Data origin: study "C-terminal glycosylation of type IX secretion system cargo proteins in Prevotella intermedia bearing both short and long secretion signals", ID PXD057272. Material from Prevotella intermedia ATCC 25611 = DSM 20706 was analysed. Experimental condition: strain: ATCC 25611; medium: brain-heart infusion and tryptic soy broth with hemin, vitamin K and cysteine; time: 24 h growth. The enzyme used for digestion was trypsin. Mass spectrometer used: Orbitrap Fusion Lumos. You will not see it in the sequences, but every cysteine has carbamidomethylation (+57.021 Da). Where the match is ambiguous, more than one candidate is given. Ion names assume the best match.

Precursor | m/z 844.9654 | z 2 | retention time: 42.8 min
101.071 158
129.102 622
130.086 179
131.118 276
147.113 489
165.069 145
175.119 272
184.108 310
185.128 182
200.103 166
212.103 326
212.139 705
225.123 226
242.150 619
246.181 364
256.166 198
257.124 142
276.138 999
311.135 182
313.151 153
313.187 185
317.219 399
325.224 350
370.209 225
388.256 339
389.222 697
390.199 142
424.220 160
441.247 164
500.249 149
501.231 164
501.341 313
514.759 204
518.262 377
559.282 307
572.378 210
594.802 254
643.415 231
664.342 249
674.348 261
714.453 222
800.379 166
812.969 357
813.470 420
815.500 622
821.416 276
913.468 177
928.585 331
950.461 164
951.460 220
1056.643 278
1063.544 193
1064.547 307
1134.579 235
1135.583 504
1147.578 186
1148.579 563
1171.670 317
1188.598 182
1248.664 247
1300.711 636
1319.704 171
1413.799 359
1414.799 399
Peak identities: y1 +K (147.113), y2 +V (246.181), y3 +A (317.219), y4 +A (388.256), y5 +L (501.341), y6 +A (572.378), y7 +A (643.415), y8 +A (714.453), y9 +T (815.500), y10 +I (928.585), y11 +Q (1056.643), y12 +D (1171.670), y13 +E (1300.711), y14 +I (1413.799), b2 +M(ox)K (276.138), b3 +I (389.222), b4 +E (518.262), b10^2 (559.282), b11 +A (1188.598), b11^2 (594.802), y1-18 (129.102), y1-17 (130.086), b2-64 (212.139), b3-64 (325.224), b9-18^2 (514.759), precursor-64^2 (812.969), AL internal (185.128), AAL internal (256.166), immonium Q (101.071), precursor-64^2 isotope (813.470), y14 isotope (1414.799)
Putative IDs:
- M(ox)KIEDQITAAALAAVK (99%)
Molecular formula: C73H129N19O24S; Precursor mass error: -1.0 ppm; Matched intensity: 60%; Bonds covered: 14 of 15; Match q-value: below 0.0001; Neutral mass: 1687.916 Da
Likely also present: LQQALALEFGVQQDK, 2+, precursor 844.45. Ions: b2 (242.150), b3 (370.209), y3 (390.199), b4 (441.247), y6 (674.348), y7 (821.416), y8 (950.461), y9 (1063.544), y10 (1134.579)